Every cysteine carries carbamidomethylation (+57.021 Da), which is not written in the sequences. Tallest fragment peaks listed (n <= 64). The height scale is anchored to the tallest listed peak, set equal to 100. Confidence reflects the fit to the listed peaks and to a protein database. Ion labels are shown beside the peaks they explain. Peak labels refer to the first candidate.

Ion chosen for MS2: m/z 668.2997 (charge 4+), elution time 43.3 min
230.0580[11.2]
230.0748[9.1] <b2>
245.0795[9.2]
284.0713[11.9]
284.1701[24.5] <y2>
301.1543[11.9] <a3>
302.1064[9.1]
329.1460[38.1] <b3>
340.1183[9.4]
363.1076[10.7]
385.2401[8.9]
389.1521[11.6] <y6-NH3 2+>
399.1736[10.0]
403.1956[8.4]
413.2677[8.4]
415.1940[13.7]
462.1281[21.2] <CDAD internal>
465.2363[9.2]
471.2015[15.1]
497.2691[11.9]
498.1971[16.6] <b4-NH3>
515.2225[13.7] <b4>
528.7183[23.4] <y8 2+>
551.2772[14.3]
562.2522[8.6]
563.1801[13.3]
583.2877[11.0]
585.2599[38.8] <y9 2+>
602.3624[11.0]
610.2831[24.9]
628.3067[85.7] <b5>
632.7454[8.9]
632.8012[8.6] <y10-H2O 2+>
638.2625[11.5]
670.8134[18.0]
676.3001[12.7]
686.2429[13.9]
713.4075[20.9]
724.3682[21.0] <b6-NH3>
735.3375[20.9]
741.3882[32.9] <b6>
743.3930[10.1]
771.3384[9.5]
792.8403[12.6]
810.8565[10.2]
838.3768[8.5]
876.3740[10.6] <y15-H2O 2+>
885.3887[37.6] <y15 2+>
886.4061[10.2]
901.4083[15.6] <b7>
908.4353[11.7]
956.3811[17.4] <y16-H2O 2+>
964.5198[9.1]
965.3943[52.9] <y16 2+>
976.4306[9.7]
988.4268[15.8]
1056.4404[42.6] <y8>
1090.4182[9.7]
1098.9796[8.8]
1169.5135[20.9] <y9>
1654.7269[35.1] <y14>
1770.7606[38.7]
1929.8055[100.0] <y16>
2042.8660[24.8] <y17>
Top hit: DNVWLICDADEGLLFDEDHEHK
How sure: good
Other contenders: -
PTMs: only the fixed ones | Chemical formula: C116H168N30O41S | Monoisotopic mass: 2669.1704 Da | Share of listed intensity explained: 59% | Species: Caulobacter vibrioides | Order not fixed by the main ion series: D1-N2, A9-L13, F15-E20, H21-K22

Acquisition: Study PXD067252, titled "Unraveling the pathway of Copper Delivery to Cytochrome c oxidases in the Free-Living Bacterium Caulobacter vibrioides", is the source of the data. In terms of species, the sample is from Caulobacter vibrioides NA1000. Sample details: strain: NA1000; material: whole cells. Enzymatic digestion was performed using trypsin. Tandem mass spectra were obtained on timsTOF Pro.